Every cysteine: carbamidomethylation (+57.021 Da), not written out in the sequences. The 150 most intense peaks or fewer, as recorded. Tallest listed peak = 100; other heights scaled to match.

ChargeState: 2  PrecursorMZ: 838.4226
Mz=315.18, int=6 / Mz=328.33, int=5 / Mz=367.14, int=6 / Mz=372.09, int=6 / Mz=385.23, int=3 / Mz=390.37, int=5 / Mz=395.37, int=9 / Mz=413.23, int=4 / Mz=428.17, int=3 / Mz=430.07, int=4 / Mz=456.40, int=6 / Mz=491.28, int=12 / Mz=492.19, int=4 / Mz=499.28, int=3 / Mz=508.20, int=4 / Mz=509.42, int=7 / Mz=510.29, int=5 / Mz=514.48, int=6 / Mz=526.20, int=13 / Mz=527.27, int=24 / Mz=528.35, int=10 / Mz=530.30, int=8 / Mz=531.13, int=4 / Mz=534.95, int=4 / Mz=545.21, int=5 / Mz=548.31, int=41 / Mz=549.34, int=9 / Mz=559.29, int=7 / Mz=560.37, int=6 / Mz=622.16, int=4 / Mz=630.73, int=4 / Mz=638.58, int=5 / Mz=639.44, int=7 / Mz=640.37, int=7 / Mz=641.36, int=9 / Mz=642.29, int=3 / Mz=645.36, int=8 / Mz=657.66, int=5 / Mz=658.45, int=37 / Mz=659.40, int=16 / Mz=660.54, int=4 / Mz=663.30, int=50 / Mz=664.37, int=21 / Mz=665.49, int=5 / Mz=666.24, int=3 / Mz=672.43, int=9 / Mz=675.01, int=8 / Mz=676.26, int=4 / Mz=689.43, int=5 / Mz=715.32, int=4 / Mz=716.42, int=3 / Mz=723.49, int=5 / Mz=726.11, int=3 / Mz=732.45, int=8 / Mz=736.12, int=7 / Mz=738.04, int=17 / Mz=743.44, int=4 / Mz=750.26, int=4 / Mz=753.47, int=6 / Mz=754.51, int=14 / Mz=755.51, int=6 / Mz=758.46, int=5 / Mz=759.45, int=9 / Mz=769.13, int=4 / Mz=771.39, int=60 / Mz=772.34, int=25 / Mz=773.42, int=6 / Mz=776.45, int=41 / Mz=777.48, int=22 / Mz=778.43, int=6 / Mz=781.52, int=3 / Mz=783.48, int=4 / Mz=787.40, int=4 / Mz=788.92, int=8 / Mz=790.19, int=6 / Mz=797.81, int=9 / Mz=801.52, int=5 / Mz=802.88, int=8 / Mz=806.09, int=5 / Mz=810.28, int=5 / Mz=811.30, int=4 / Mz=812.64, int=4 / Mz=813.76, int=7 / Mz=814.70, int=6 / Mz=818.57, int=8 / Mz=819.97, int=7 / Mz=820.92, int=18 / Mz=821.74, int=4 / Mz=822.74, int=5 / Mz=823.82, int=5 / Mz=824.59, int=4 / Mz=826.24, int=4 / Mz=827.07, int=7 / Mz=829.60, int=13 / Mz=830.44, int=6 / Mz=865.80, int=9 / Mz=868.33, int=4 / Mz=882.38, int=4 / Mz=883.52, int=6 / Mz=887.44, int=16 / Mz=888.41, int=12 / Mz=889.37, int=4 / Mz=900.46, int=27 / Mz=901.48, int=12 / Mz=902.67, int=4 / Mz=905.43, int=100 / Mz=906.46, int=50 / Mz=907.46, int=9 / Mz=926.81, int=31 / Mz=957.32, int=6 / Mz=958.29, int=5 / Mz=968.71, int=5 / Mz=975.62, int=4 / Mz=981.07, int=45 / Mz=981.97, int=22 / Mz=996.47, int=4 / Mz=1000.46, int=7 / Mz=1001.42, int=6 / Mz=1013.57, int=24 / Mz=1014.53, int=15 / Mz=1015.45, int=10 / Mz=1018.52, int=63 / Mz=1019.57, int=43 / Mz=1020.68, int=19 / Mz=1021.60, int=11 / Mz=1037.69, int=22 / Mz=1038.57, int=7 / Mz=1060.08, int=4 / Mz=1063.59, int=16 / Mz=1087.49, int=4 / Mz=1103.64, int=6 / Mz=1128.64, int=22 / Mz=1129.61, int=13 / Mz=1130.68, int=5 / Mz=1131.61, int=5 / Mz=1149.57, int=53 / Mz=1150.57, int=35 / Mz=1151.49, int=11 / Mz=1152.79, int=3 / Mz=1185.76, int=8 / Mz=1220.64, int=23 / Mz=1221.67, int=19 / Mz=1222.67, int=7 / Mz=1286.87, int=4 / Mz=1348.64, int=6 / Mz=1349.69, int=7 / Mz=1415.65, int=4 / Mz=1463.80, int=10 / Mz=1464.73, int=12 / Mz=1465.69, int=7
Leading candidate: ALDRAMIELDGTENK
Conf.: 90%
Alternatives: none close
Theoretical neutral mass: 1674.8247 Da
Intensity explained: 56%
Cleavages seen: 10 of 14
Order not shown by the fragments: L2-R4, T12-E13, N14-K15
Peak annotations:
- y8, 905.43
- y9, 1018.52
- b7, 771.39
- y10, 1149.57
- y8 isotope, 906.46
- y6, 663.30
- y9 isotope, 1019.57
- y5, 548.31
- y7, 776.45
- b6, 658.45
- y10 isotope, 1150.57
- b8, 900.46
- b7 isotope, 772.34
- b5, 527.27
- b9, 1013.57
- y11, 1220.64
- y7 isotope, 777.48
- b10, 1128.64
- y6 isotope, 664.37
- y11 isotope, 1221.67
- b6 isotope, 659.40
- y8-18, 887.44
- b9 isotope, 1014.53
- b7-17, 754.51
- p-18^2+, 829.60
- b10 isotope, 1129.61
- y4, 491.28
- b8 isotope, 901.48
- b5 isotope, 528.35
- y5 isotope, 549.34
- b6-17, 641.36
- y14^2+, 802.88
- y5-18, 530.30
- b11, 1185.76
- b4, 456.40
- b7-17 isotope, 755.51
- b7-18, 753.47
- b8-17, 883.52
- y7-18, 758.46
- y4 isotope, 492.19
- b13, 1415.65
- b8-18, 882.38
- a5, 499.28
- b6-17 isotope, 642.29

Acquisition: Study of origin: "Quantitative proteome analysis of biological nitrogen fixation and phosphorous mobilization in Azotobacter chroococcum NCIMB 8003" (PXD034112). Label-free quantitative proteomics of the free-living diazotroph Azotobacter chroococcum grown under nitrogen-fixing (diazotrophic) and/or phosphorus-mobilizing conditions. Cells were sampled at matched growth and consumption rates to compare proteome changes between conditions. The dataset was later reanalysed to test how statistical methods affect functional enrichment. Cells washed in phosphate buffer, sonicated, proteins precipitated with 2D Clean-Up kit, resuspended in urea buffer; label-free LC-MS/MS on Orbitrap Fusion. Proteins were cut into peptides with trypsin. Instrument and fragmentation method: Orbitrap Fusion, CID. Expect fragment mass errors of up to 0.5 m/z.